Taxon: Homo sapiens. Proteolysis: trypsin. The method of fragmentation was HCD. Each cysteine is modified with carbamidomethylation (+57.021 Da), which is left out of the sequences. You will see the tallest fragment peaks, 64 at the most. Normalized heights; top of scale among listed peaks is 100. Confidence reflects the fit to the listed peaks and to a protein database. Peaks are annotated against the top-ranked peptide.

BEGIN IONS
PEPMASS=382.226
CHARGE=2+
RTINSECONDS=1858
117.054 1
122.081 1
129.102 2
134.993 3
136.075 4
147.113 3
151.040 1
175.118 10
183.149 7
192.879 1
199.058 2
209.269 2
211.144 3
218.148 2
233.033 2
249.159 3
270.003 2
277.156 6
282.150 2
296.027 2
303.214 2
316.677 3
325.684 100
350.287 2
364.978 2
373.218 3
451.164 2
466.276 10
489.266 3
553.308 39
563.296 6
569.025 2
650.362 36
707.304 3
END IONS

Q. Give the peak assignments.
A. 175.118 [y1]; 303.214 [y2]; 466.276 [y3]; 553.308 [y4]; 277.156 [y4++]; 650.362 [y5]; 325.684 [y5++]; 211.144 [b2]; 316.677 [y5-H2O++]; 183.149 [a2]; 373.218 [prec-H2O++]; 136.075 [imm. Y]

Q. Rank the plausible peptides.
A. LPSYKR
Certainty: 99%